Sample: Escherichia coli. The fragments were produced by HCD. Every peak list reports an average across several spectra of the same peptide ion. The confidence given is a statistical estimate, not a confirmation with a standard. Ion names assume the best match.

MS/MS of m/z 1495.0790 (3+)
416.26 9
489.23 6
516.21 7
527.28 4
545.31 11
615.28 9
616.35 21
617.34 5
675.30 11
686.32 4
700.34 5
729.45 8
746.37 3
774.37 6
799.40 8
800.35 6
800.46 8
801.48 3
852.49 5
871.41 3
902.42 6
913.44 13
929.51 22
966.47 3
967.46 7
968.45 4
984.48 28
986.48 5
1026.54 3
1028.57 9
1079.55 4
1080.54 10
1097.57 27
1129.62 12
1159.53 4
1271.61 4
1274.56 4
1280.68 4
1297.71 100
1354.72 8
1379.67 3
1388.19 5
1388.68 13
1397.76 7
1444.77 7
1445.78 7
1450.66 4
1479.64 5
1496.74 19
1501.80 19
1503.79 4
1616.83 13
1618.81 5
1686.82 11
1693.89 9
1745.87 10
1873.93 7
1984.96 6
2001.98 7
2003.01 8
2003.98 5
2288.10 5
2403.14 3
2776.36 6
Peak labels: 416.26 y3 +QIR | 545.31 y4 +E | 616.35 y5 +A | 800.46 y7 +AL | 929.51 y8 +E | 1028.57 y9 +V | 1129.62 y10 +T | 1297.71 y12 +PA | 1444.77 y13 +F | 1501.80 y14 +G | 1616.83 y15 +D | 1745.87 y16 +E | 1873.93 y17 +Q | 2001.98 y18 +Q | 1388.19 y25^2 | 700.34 b7 | 1280.68 y12-NH3 | 1984.96 y18-NH3 | 1379.67 y25-NH3^2 | 489.23 int. PLYD | 516.21 int. PASME | 675.30 int. PLYDAD | 617.34 y5+i | 801.48 y7+i | 1388.68 y25^2+i | 1445.78 y13+i | 2003.01 y18+i | 2003.98 y18+2i
What it could be:
- IAPASMEIN[+0.9840]ALPSIADIPLYDADVQQEDGFPATVEALAEQIR - 70%
- IAPASMEINALPSIADIPLYDADVQ[+0.9840]QEDGFPATVEALAEQIR - 20%
- something else - 10%